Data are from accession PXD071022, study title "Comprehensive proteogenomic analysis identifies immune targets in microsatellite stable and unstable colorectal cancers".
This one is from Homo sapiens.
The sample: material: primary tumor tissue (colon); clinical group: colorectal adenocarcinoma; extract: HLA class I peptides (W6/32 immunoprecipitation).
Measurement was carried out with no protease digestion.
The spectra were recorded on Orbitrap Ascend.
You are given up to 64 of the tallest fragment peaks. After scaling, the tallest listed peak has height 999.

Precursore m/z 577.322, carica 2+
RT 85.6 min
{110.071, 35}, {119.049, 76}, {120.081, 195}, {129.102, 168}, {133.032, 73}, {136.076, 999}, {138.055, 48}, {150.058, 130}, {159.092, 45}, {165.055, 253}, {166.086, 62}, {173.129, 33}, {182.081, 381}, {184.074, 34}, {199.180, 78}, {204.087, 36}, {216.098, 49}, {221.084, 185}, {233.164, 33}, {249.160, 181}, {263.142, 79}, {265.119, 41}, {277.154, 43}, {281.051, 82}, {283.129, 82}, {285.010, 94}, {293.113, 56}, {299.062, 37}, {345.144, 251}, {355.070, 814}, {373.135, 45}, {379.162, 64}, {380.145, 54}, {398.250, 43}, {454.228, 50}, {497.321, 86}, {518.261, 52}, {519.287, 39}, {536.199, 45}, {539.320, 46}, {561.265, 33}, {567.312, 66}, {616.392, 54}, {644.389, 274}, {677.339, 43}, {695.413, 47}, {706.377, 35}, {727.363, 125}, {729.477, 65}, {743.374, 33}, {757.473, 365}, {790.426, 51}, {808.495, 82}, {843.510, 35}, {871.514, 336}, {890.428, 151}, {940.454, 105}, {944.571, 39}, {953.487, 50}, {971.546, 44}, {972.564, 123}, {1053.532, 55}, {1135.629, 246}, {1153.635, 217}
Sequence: RLQVFLNTY
Chance of being right: 99%
Modifications: none | Theoretical neutral mass: 1152.6291 Da | Explained intensity: 46% | Bond coverage: 6 of 8 | Species: Homo sapiens
Labelled peaks: 136.076 is imm Y, 182.081 is y1+, 757.473 is b6+, 871.514 is b7+, 644.389 is b5+, 1153.635 is p+, 120.081 is imm F, 249.160 is b4++, 972.564 is b8+, 497.321 is b4+, 283.129 is y2+, 729.477 is a6+, 379.162 is y3-H2O+, 616.392 is a5+, 380.145 is y3-NH3+, 216.098 is internal NT, 398.250 is b3+, 265.119 is y2-H2O+, 944.571 is a8+